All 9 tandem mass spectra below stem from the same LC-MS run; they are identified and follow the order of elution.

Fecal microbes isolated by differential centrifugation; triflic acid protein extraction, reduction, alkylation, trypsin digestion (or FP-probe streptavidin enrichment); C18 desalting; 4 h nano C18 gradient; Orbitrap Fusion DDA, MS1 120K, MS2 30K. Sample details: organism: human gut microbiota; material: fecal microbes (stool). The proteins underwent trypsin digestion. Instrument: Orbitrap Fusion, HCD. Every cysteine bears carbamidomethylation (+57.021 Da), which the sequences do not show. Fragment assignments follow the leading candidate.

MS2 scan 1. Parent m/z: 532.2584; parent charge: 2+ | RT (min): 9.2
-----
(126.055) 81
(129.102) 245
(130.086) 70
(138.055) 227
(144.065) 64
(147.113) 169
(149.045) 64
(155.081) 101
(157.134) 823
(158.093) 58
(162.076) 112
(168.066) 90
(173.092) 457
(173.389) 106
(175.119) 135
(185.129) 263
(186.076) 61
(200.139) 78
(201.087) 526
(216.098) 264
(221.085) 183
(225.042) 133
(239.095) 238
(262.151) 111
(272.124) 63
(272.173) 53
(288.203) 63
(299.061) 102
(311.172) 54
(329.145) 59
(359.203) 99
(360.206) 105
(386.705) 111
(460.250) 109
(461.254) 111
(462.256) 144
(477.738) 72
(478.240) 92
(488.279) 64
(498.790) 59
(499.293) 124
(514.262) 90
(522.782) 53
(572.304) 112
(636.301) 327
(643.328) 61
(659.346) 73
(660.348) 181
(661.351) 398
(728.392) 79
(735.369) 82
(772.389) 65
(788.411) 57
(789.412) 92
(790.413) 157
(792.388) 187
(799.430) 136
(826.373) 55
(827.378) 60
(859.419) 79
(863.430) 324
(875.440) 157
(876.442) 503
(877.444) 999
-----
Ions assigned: 201.087 [b2] | 173.092 [a2] | 636.301 [y6] | 863.430 [y9] | 129.102 [y1-H2O] | 792.388 [y8] | 147.113 [y1] | 799.430 [y9-CH4SO] | 572.304 [y6-CH4SO] | 735.369 [y7] | 728.392 [y8-CH4SO] | 200.139 [y2-H2O] | 130.086 [y1-NH3] | 272.124 [b3] | 329.145 [b4]
First choice: AEAGVAEM[Oxidation]AAK - confident
Theoretical neutral mass: 1062.5016 Da
Error: +0.6 ppm
Order taken from the database: A1-E2, A6-A10

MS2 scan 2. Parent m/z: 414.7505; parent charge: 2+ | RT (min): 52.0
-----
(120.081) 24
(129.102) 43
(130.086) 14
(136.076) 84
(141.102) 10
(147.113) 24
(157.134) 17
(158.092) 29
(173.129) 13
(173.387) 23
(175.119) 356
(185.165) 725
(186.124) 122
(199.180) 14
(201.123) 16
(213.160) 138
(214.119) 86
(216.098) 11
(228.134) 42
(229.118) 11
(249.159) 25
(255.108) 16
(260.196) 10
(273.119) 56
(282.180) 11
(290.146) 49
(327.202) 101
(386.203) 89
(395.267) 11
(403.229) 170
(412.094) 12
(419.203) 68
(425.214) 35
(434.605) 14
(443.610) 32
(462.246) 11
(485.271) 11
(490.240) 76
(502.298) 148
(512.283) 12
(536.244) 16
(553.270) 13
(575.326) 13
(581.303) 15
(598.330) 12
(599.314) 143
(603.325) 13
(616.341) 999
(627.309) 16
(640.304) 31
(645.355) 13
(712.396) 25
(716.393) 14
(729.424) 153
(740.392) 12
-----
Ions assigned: 616.341 [y5] | 185.165 [a2] | 175.119 [y1] | 403.229 [y3] | 729.424 [y6] | 502.298 [y4] | 599.314 [y5-NH3] | 213.160 [b2] | 186.124 [internal-NV-CO] | 327.202 [b3] | 386.203 [y3-NH3] | 214.119 [internal-NV] | 273.119 [y2-NH3] | 290.146 [y2] | 228.134 [internal-IN] | 158.092 [y1-NH3] | 712.396 [y6-NH3] | 201.123 [internal-LD-CO] | 598.330 [y5-H2O] | 229.118 [internal-LD] | 485.271 [y4-NH3]
First choice: VINVLDR - confident
Theoretical neutral mass: 827.4865 Da
Error: -0.1 ppm
Order taken from the database: none

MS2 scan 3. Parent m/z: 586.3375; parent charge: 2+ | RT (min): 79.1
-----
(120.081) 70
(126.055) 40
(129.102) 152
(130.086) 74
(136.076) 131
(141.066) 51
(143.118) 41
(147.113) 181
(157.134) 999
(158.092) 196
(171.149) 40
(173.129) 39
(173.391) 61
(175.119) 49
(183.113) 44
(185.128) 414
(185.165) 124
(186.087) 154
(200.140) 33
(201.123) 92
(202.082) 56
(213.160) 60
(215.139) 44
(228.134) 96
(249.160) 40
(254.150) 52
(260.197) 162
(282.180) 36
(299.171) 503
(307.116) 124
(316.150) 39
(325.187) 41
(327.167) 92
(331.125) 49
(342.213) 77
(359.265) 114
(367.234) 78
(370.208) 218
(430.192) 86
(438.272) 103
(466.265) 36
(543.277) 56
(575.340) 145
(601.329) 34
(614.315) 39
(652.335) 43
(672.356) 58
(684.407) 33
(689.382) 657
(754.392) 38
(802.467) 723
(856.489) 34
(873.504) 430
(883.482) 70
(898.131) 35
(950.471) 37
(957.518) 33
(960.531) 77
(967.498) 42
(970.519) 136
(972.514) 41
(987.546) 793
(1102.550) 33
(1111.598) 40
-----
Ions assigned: 157.134 [a2] | 987.546 [y9] | 802.467 [y7] | 689.382 [y6] | 299.171 [b3] | 873.504 [y8] | 185.128 [b2] | 370.208 [b4] | 158.092 [internal-NA-CO] | 147.113 [y1] | 260.197 [y2] | 186.087 [internal-NA] | 129.102 [y1-H2O] | 575.340 [y5] | 970.519 [y9-NH3] | 185.165 [internal-VL-CO] | 359.265 [y3] | 228.134 [internal-LN] | 430.192 [internal-NSEV] | 342.213 [a4] | 130.086 [y1-NH3] | 213.160 [internal-VL] | 672.356 [y6-NH3] | 202.082 [internal-NS] | 331.125 [internal-NSE] | 316.150 [internal-SEV] | 466.265 [b5-NH3] | 200.140 [internal-LN-CO]
First choice: ALNALNSEVLK - confident
Theoretical neutral mass: 1170.6608 Da
Error: -0.3 ppm
Order taken from the database: A1-L2, S7-E8

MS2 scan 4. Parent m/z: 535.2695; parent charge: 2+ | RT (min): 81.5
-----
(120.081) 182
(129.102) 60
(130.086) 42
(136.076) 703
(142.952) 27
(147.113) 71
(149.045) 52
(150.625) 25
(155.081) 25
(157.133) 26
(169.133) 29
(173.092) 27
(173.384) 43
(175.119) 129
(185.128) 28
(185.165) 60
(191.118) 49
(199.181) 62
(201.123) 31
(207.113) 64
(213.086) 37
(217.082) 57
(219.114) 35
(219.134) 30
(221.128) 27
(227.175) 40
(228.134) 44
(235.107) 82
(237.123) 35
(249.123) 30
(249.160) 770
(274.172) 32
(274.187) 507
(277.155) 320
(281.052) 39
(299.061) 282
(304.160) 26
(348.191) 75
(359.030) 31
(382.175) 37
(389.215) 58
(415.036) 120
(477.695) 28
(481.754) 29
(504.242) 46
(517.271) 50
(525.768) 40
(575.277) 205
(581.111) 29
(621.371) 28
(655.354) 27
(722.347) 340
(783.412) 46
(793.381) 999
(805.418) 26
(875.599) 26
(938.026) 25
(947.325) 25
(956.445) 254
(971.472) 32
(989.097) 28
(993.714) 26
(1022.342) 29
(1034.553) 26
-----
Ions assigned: 793.381 [y7] | 249.160 [a2] | 136.076 [immonium Y] | 274.187 [y2] | 722.347 [y6] | 277.155 [b2] | 956.445 [y8] | 575.277 [y5] | 120.081 [immonium F] | 175.119 [y1] | 235.107 [internal-YA] | 348.191 [b3] | 207.113 [internal-YA-CO] | 389.215 [y3] | 191.118 [internal-AF-CO] | 504.242 [y4] | 382.175 [internal-YAF] | 219.114 [internal-AF]
First choice: IYAFADDVR - confident
Theoretical neutral mass: 1068.5240 Da
Error: +0.4 ppm
Order taken from the database: none

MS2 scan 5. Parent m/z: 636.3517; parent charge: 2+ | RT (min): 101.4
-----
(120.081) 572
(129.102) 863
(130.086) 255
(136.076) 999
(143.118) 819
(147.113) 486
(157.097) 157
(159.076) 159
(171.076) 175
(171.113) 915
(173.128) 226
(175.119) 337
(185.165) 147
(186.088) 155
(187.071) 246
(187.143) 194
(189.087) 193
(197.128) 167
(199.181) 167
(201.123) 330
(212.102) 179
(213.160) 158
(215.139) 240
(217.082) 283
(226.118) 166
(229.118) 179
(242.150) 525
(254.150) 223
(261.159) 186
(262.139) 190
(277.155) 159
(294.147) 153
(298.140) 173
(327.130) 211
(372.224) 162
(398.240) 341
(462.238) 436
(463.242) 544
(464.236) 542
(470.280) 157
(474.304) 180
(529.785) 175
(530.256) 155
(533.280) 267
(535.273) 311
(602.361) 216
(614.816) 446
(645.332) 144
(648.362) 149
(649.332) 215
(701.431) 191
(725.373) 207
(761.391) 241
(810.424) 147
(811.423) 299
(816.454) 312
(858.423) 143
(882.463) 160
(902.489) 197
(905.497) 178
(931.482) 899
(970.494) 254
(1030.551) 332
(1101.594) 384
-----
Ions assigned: 171.113 [b2] | 931.482 [y8] | 143.118 [a2] | 242.150 [b3] | 1101.594 [y10] | 175.119 [y1] | 1030.551 [y9] | 816.454 [y7] | 602.361 [y5] | 701.431 [y6] | 474.304 [y4]
First choice: AVAVDDVQSLVR - confident
Theoretical neutral mass: 1270.6881 Da
Error: +0.6 ppm
Order taken from the database: A1-V2, S9-V11

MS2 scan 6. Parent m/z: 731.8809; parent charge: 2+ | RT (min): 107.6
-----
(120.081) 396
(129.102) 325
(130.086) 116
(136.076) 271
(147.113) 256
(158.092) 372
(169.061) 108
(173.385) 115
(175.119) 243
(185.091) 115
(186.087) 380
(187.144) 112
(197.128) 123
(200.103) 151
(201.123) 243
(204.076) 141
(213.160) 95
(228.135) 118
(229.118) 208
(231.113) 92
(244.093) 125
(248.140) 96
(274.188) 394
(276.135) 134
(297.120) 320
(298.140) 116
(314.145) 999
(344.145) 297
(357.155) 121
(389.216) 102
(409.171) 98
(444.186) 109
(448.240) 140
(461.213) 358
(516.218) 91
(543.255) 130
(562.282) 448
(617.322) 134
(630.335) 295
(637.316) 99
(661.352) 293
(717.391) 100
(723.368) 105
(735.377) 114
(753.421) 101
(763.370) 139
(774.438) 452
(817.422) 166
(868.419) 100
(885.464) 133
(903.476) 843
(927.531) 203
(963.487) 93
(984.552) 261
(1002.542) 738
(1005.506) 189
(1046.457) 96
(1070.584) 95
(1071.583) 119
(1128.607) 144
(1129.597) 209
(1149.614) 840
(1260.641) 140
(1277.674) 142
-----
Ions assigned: 314.145 [b3] | 903.476 [y8] | 1149.614 [y10] | 1002.542 [y9] | 774.438 [y7] | 562.282 [y5] | 120.081 [immonium F] | 186.087 [b2] | 158.092 [a2] | 461.213 [b4] | 129.102 [y1-H2O] | 297.120 [b3-NH3] | 630.335 [y11-H2O++] | 661.352 [y6] | 147.113 [y1] | 201.123 [y2-NH3] | 229.118 [internal-VE] | 200.103 [internal-AQ] | 1277.674 [y11] | 1260.641 [y11-NH3] | 448.240 [y4] | 276.135 [internal-QF] | 885.464 [y8-H2O] | 543.255 [b5-NH3] | 244.093 [internal-NE] | 130.086 [y1-NH3] | 444.186 [b4-NH3] | 169.061 [b2-NH3] | 723.368 [precursor-NH3++] | 248.140 [internal-QF-CO] | 213.160 [internal-LV]
First choice: NAQFVELVNETAK - confident
Theoretical neutral mass: 1461.7464 Da
Error: +0.6 ppm
Order taken from the database: N1-A2, E10-A12

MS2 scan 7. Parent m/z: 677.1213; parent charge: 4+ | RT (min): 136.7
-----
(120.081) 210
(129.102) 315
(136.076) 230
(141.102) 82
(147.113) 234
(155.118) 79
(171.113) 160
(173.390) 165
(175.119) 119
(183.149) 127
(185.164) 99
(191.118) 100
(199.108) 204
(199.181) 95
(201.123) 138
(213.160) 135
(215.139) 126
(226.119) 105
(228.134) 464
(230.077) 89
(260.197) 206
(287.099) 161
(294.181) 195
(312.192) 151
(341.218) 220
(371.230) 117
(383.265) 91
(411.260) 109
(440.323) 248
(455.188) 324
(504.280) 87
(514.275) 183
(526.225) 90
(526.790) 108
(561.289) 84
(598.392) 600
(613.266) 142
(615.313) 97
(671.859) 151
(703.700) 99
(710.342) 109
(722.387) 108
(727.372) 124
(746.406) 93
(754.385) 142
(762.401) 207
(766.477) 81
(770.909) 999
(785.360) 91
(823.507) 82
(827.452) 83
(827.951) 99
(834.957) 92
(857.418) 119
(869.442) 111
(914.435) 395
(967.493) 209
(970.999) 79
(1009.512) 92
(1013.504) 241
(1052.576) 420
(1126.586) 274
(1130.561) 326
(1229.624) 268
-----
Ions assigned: 770.909 [y13++] | 598.392 [b6] | 1052.576 [b11] | 1130.561 [y9] | 455.188 [internal-PAGND] | 129.102 [y1-H2O] | 1229.624 [y10] | 440.323 [b4] | 147.113 [y1] | 136.076 [immonium Y] | 967.493 [y8] | 762.401 [y13-NH3++] | 260.197 [y2] | 199.108 [internal-PT] | 294.181 [internal-LPT-H2O] | 514.275 [y13+++] | 287.099 [internal-GND] | 171.113 [internal-PT-CO] | 312.192 [internal-LPT] | 671.859 [y11++] | 754.385 [y6] | 201.123 [internal-IS] | 213.160 [internal-VI] | 215.139 [internal-TI] | 371.230 [y3-H2O] | 411.260 [internal-PTIV] | 722.387 [y12++] | 526.790 [b11++] | 226.119 [internal-PAG] | 827.951 [y14++ M+1] | 185.164 [internal-VI-CO] | 615.313 [y10++] | 230.077 [internal-ND] | 827.452 [y14++] | 823.507 [b9] | 766.477 [b8] | 155.118 [b3-H2O++]
First choice: KVVISAPAGNDLPTIVYNVNHNELK - confident
Theoretical neutral mass: 2704.4548 Da
Error: +0.5 ppm
Order taken from the database: K1-I4, S5-A6, P7-A8, N10-D11, N18-V19, N20-E23

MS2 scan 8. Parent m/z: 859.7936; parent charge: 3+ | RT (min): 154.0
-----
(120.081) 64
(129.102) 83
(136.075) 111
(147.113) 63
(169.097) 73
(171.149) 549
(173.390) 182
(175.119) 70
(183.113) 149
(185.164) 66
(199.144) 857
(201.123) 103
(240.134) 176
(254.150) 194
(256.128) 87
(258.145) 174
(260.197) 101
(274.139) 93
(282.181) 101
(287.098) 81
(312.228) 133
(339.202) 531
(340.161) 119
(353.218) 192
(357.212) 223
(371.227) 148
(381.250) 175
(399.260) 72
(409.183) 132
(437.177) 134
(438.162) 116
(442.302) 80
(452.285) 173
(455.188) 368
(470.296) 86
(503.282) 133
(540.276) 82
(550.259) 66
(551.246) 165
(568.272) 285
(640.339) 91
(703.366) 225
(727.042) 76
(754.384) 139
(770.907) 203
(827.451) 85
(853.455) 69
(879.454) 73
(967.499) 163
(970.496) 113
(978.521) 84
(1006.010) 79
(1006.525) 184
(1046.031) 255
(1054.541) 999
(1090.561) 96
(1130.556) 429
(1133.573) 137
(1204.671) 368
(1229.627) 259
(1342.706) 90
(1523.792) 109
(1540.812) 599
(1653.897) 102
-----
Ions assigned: 1054.541 [y19++] | 199.144 [b2] | 1540.812 [y13] | 171.149 [a2] | 1130.556 [y9] | 455.188 [internal-PAGND] | 568.272 [internal-PAGNDL] | 1229.627 [y10] | 1046.031 [y19-NH3++] | 770.907 [y13++] | 240.134 [internal-APA] | 381.250 [b4-H2O] | 452.285 [b5-H2O] | 967.499 [y8] | 183.113 [internal-IS-H2O] | 371.227 [y3-H2O] | 754.384 [y6] | 1133.573 [y21++] | 312.228 [b3] | 503.282 [y4] | 340.161 [internal-PAGN] | 970.496 [y17++] | 136.075 [immonium Y] | 1523.792 [y13-NH3] | 201.123 [internal-IS] | 1653.897 [y14] | 260.197 [y2] | 640.339 [y5] | 1342.706 [y11] | 256.128 [internal-SAP] | 470.296 [b5] | 827.451 [y14++] | 129.102 [y1-H2O] | 287.098 [internal-GND] | 442.302 [a5] | 1006.010 [y18++] | 169.097 [internal-AP] | 399.260 [b4] | 853.455 [y7] | 147.113 [y1]
First choice: VVISAPAGNDLPTIVYNVNHNELK - confident
Theoretical neutral mass: 2576.3599 Da
Error: -0.3 ppm
Order taken from the database: G8-D10, P12-T13, N21-E22

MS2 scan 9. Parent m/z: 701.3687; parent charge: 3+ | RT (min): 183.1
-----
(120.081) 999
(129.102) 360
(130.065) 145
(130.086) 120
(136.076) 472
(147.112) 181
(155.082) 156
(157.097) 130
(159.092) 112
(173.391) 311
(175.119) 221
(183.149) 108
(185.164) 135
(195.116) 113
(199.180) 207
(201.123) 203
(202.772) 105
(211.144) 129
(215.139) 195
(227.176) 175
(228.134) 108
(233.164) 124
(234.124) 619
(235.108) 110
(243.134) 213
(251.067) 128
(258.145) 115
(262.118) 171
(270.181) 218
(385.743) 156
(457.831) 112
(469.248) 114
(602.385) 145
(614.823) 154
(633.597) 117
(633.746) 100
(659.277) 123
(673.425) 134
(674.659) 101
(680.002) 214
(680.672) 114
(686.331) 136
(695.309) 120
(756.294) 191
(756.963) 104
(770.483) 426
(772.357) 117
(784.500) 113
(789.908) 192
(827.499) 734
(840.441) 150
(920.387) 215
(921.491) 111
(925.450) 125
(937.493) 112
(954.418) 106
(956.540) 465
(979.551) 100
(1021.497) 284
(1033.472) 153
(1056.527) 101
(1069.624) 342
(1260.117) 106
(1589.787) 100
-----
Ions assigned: 120.081 [immonium F] | 827.499 [y9] | 234.124 [a2] | 956.540 [y10] | 770.483 [y8] | 129.102 [y1-H2O] | 1069.624 [y11] | 920.387 [b9] | 243.134 [internal-LE] | 199.180 [internal-IL-CO] | 201.123 [internal-LS] | 215.139 [internal-LE-CO] | 756.294 [b8-NH3] | 147.112 [y1] | 227.176 [internal-IL] | 262.118 [b2] | 385.743 [y8++] | 155.082 [internal-GP] | 1033.472 [b10] | 602.385 [y6] | 673.425 [y7] | 130.086 [y1-NH3] | 258.145 [internal-GLS]
First choice: NFPDGANGFILEGPAGLSVVK - probable
Theoretical neutral mass: 2101.0844 Da
Error: -0.1 ppm
Order taken from the database: N1-F2, P3-F9, G16-V20